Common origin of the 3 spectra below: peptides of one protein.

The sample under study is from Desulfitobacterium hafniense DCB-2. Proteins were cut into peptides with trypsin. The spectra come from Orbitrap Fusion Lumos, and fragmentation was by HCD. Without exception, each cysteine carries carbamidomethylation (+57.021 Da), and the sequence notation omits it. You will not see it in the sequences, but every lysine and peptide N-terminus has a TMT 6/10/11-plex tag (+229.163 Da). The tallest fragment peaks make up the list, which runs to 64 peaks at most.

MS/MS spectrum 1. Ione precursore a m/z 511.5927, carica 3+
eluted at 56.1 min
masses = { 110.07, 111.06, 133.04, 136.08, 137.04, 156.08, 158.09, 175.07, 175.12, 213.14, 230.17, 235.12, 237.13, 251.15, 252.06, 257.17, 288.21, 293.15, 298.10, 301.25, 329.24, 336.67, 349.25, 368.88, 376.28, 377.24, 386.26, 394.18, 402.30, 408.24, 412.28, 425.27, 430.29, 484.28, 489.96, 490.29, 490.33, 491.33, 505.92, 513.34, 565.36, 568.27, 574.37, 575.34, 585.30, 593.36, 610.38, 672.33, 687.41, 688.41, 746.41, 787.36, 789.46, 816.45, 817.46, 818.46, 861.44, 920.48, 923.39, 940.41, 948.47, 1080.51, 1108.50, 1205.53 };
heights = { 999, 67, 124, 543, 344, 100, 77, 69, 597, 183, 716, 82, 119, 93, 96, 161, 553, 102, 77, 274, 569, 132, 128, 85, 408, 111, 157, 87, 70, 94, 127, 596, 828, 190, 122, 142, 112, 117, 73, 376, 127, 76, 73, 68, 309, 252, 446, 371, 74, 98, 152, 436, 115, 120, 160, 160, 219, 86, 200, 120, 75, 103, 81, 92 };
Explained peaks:
| m/z | ion |
|---|---|
| 175.12 | y1 +R |
| 288.21 | y2 +L |
| 425.27 | y3 +H |
| 213.14 | y3^2 |
| 585.30 | y4 +C |
| 293.15 | y4^2 |
| 672.33 | y5 +S |
| 336.67 | y5^2 |
| 787.36 | y6 +D |
| 394.18 | y6^2 |
| 940.41 | y7 +H(+15.99) |
| 329.24 | b1 +V |
| 430.29 | b2 +T |
| 593.36 | b3 +Y |
| 746.41 | b4 +H(+15.99) |
| 861.44 | b5 +D |
| 948.47 | b6 +S |
| 1108.50 | b7 +C |
| 158.09 | y1-NH3 |
| 408.24 | y3-NH3 |
| 568.27 | y4-NH3 |
| 923.39 | y7-NH3 |
| 412.28 | b2-H2O |
| 575.34 | b3-H2O |
| 301.25 | a1 |
| 402.30 | a2 |
| 565.36 | a3 |
| 920.48 | a6 |
| 1080.51 | a7 |
| 251.15 | internal HL |
| 298.10 | internal CH |
| 110.07 | imm H |
| 133.04 | imm C(cam) |
| 136.08 | imm Y |
| 230.17 | tag ion |
Putative IDs:
* VTYH(+15.99)DSCHLR (90%)

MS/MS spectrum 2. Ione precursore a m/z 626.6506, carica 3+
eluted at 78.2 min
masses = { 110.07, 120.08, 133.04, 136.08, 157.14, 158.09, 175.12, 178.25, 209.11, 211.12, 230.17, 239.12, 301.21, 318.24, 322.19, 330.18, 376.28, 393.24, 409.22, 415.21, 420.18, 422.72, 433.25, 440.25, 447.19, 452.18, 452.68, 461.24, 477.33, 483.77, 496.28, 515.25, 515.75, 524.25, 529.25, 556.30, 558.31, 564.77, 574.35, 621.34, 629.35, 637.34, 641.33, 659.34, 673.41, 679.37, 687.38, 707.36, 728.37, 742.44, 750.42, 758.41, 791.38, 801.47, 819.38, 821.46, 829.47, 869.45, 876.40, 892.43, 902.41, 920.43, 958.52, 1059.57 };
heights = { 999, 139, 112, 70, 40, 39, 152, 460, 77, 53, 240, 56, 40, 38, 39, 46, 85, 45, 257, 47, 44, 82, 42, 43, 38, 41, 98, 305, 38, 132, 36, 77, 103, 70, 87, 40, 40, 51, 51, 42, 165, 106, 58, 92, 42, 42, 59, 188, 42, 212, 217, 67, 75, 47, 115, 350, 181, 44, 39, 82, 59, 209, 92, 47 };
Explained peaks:
| m/z | ion |
|---|---|
| 175.12 | y1 +R |
| 322.19 | y2 +F |
| 409.22 | y3 +S |
| 524.25 | y4 +D |
| 637.34 | y5 +I |
| 750.42 | y6 +L |
| 821.46 | y7 +A |
| 958.52 | y8 +H |
| 1059.57 | y9 +T |
| 301.21 | b1 +A |
| 461.24 | b2 +C |
| 659.34 | b4 +PT |
| 819.38 | b5 +C |
| 920.43 | b6 +T |
| 529.25 | b7^2 +H |
| 564.77 | b8^2 +A |
| 158.09 | y1-NH3 |
| 641.33 | b4-H2O |
| 902.41 | b6-H2O |
| 433.25 | a2 |
| 791.38 | a5 |
| 892.43 | a6 |
| 209.11 | internal HA |
| 211.12 | internal TH-CO |
| 239.12 | internal TH |
| 110.07 | imm H |
| 120.08 | imm F |
| 133.04 | imm C(cam) |
| 230.17 | tag ion |
Putative IDs:
* ACPTCTHALIDSFR (99%)

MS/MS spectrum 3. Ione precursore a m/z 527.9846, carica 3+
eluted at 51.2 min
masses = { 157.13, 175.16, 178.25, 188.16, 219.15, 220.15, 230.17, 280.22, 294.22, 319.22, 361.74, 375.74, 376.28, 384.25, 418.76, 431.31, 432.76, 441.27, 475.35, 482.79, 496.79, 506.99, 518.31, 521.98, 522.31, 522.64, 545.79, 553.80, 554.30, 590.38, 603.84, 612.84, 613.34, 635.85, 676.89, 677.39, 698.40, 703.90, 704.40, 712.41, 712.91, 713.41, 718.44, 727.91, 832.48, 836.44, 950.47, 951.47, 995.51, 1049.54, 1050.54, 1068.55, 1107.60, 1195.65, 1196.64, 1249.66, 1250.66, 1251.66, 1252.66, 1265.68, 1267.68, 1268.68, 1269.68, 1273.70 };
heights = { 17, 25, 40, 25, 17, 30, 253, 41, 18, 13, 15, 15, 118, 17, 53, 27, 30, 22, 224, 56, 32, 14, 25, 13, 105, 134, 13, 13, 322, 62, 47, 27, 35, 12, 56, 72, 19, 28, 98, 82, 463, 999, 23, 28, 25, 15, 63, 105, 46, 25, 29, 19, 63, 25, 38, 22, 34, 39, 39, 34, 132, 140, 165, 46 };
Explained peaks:
| m/z | ion |
|---|---|
| 376.28 | y1 +K |
| 475.35 | y2 +V |
| 590.38 | y3 +D |
| 718.44 | y4 +Q |
| 832.48 | y5 +N |
| 995.51 | y6 +M(+31.99) |
| 294.22 | b1^2 +K |
| 375.74 | b2^2 +M(+31.99) |
| 432.76 | b3^2 +N |
| 496.79 | b4^2 +Q |
| 1107.60 | b5 +D |
| 554.30 | b5^2 |
| 603.84 | b6^2 +V |
| 545.79 | b5-NH3^2 |
| 521.98 | precursor-H2O^3 |
| 522.31 | precursor-NH3^3 |
| 230.17 | tag ion |
| 522.64 | precursor-NH3^3 13C |
Putative IDs:
* KM(+31.99)NQDVK (90%)

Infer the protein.
4Fe-4S ferredoxin-type domain-containing protein (Dhaf_3083, B8G045).

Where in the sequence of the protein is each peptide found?
KMNQDVK (462-468), ACPTCTHALIDSFR (548-561), VTYHDSCHLR (605-614).

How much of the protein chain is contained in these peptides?
They account for 31 of the protein's 717 residues (4%).